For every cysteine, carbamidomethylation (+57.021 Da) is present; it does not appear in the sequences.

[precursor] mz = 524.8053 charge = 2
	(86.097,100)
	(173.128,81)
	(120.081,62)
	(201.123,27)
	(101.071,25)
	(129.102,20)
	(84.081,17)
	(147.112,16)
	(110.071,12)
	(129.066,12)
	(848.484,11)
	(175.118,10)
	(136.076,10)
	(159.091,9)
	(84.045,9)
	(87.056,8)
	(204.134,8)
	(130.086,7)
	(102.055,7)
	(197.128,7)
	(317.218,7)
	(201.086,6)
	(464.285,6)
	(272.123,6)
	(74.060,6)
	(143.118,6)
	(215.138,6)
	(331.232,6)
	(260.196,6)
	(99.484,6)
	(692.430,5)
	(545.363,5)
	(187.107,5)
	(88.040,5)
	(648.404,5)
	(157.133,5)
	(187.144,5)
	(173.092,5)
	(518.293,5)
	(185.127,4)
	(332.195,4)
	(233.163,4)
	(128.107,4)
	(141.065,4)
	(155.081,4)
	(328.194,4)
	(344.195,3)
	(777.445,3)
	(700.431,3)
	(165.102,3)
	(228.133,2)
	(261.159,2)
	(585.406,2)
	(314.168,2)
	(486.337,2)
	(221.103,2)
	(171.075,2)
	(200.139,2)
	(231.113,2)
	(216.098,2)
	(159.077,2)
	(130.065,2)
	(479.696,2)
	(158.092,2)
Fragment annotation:
y1 +K 147.11
y2 +G 204.13
y3 +L 317.22
y4 +F 464.29
y6 +AI 648.40
y7 +E 777.45
y8 +A 848.48
b2 +SL 201.12
y1-H2O 129.10
y1-NH3 130.09
y2-NH3 187.11
a2 173.13
LA-CO internal 157.13
AE-CO internal 173.09
LA internal 185.13
AE internal 201.09
IF-CO internal 233.16
IF internal 261.16
AEA internal 272.12
LAE internal 314.17
AIF internal 332.20
E-H2O immonium 84.05
K-NH3 immonium 84.08
L/I immonium 86.10
E immonium 102.06
F immonium 120.08
Peptide call: SLAEAIFLGK
Match probability: 99%
Molecular formula: C49H81N11O14 | Monoisotopic mass: 1047.5964 Da | Mass error: -0.4 ppm | Backbone bonds with an ion: 7 of 9 | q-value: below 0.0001 | From protein: ENTH domain-containing protein (PHATRDRAFT_45658, B7FYF4) | Location: 100-109 | Neutral mass: 1047.596 Da

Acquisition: Species of origin: Phaeodactylum tricornutum. Sample conditions: material: cells. Proteolysis was carried out with trypsin. The spectra were recorded on Q Exactive Plus.